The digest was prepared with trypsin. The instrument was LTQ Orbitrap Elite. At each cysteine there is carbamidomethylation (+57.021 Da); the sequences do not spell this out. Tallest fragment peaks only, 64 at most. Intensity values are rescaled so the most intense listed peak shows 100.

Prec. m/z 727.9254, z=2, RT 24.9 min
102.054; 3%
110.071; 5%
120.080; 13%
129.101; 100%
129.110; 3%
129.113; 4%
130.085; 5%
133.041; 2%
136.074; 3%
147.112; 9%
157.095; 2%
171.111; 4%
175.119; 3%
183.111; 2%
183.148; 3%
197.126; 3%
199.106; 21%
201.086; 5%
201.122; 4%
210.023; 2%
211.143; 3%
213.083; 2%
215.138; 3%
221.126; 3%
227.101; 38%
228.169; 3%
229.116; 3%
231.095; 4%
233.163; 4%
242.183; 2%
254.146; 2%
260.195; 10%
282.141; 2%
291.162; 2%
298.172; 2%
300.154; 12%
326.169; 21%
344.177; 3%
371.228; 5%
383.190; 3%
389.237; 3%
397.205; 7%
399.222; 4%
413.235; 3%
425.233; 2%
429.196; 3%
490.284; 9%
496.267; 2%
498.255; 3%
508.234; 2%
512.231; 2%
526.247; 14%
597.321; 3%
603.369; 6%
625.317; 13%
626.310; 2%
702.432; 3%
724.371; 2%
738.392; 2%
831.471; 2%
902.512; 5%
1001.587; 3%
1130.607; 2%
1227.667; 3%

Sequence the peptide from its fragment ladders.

In neutral form, the 2+ precursor at m/z 727.9254 has a mass of 1453.836 Da.

The y series is read from the C-terminus and starts from water plus a proton (19.018):
y1 147.112: +128.094 = K
y2 260.195: +113.083 = L/I
y3 389.237: +129.042 = E
y4 490.284: +101.047 = T
y5 603.369: +113.085 = L/I
y6 702.432: +99.063 = V
y7 831.471: +129.039 = E
y8 902.512: +71.041 = A
y9 1001.587: +99.075 = V
y11 1227.667: +226.080 = possibly E + P
Difference between MH+ and the last y ion: 227.18 = possibly K + V

These singly charged ions give only part of the sequence: (227.18 Da)(226.080 Da)VAEVLTELK. L stands for leucine or isoleucine, which have the same mass.

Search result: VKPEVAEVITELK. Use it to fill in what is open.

227.18 Da is VK, whose residues add up to 227.163.
226.080 Da is PE, whose residues add up to 226.095.
Its calculated mass is 1453.839 Da, and the precursor gives 1453.836.

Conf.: 99%
What each peak is: 102.05 = E immonium | 129.10 = y1-H2O | 130.09 = y1-NH3 | 147.11 = y1 | 211.14 = b2-NH3 | 228.17 = b2 | 242.18 = y2-H2O | 260.20 = y2 | 371.23 = y3-H2O | 389.24 = y3 | 490.28 = y4 | 603.37 = y5 | 702.43 = y6 | 831.47 = y7 | 902.51 = y8 | 1001.59 = y9 | 1227.67 = y11